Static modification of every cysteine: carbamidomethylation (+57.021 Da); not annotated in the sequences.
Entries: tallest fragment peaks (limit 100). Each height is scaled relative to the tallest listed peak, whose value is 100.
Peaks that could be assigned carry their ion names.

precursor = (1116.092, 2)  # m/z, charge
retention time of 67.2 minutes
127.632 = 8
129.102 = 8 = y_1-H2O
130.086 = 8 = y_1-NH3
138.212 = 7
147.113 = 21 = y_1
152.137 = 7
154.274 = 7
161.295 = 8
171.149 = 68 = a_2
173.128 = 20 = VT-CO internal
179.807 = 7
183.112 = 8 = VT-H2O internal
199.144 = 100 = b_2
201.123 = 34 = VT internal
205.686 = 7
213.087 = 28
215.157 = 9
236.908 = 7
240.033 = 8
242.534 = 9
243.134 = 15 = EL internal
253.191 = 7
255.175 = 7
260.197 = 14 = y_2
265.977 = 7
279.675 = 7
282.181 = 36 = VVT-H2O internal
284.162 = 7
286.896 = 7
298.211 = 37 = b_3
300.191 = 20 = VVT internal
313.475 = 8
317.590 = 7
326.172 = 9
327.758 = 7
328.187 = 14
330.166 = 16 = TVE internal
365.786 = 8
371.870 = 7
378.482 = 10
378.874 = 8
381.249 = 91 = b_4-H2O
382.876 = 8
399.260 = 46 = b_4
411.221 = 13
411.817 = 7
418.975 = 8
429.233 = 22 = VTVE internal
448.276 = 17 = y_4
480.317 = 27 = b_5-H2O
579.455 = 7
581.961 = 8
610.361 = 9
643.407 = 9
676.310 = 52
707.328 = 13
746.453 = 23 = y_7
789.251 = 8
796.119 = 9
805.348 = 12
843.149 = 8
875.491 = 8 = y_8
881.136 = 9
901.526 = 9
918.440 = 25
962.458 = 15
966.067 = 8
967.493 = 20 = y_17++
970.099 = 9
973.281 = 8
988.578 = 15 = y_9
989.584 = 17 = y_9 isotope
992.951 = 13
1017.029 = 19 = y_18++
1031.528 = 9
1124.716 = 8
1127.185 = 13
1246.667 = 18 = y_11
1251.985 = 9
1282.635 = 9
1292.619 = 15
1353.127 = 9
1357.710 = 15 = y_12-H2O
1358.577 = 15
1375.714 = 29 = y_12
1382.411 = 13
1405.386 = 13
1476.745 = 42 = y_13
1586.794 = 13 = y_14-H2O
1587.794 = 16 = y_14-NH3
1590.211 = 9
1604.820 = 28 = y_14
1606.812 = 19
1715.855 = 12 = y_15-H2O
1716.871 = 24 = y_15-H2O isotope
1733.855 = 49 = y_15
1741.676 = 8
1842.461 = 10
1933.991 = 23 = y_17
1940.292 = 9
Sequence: VVVTVEQTEEELERAASTIK (confidence 99%)
Modifications: none | Formula: C95H163N25O36 | Theoretical neutral mass: 2230.1693 Da | Intensity explained: 59% | Bonds covered: 14 of 19 | Source protein: Serine palmitoyltransferase 1 (SPTLC1, O15269) | Residues: 446-465 | Protein's organism: Homo sapiens | Measured neutral mass: 2230.169 Da

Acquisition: The sample was taken from Homo sapiens. Experimental condition: clinical group: histologically normal; time: fetal; material: ovary; extract: basic reversed-phase peptide fractionation; method: basic reversed-phase fractionation, LTQ Orbitrap Elite; fraction: 07. The sample was digested using trypsin. Fragmentation = HCD.